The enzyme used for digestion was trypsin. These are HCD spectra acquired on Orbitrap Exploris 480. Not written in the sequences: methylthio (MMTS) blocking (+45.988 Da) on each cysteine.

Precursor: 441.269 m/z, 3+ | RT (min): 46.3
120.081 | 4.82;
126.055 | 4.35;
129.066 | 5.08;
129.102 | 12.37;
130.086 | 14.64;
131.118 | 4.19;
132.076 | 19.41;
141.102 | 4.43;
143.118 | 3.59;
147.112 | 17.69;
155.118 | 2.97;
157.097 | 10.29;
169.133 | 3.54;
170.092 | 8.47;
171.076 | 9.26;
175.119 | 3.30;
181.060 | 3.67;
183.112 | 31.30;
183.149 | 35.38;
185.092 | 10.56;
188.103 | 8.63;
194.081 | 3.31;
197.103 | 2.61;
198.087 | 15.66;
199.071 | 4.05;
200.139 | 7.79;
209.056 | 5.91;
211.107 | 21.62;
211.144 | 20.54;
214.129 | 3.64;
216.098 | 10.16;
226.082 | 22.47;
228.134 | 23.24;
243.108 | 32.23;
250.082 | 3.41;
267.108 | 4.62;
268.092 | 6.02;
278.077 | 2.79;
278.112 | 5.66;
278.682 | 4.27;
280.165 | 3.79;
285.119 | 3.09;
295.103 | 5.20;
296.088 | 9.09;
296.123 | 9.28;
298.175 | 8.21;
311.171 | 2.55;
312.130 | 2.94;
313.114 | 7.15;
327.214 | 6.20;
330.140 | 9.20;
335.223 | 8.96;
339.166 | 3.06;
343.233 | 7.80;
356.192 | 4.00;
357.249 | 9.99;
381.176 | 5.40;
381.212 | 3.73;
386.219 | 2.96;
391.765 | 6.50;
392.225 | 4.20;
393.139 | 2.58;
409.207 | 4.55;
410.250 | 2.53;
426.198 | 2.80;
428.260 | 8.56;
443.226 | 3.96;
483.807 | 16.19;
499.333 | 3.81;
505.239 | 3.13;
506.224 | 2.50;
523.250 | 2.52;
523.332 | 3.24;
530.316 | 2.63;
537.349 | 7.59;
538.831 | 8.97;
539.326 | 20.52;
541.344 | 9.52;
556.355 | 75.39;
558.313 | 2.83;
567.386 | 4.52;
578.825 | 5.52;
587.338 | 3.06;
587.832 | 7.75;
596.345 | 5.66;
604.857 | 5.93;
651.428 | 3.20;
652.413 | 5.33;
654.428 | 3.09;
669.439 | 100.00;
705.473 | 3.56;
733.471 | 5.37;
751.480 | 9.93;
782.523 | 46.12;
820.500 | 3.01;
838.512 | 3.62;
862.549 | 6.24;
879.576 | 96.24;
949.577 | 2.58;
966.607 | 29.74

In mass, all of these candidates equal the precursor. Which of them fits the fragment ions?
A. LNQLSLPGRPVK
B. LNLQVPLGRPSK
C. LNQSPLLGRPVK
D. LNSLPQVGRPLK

C

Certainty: 99%
Interpreted peaks:
ion	m/z
y6	669.439
y8	879.576
y5	556.355
y7	782.523
int. PL-CO	183.149
int. NQ	243.108
y9	966.607
b2	228.134
b2-NH3	211.107
int. PL	211.144
y5-NH3	539.326
y1	147.112
y9^2+	483.807
int. QS-H2O	198.087
y1-NH3	130.086
y1-H2O	129.102
int. SP	185.092
int. SP-CO	157.097
int. QS	216.098
int. NQS	330.140
y10-H2O^2+	538.831
y6^2+	335.223
int. QS-CO	188.103
int. SPL	298.175
y3	343.233
a2	200.139
int. PLLGR	537.349
y7^2+	391.765
y8-NH3	862.549
int. LGR	327.214
y11^2+	604.857
y11-NH3^2+	596.345
y6-NH3	652.413
y5^2+	278.682
b3	356.192
b4	443.226
y4	499.333
int. SPL-H2O	280.165
int. GR	214.129
b3-NH3	339.166
int. NQS-H2O	312.130
b4-NH3	426.198
y9-NH3	949.577
int. GRPV	410.250
b5-NH3	523.250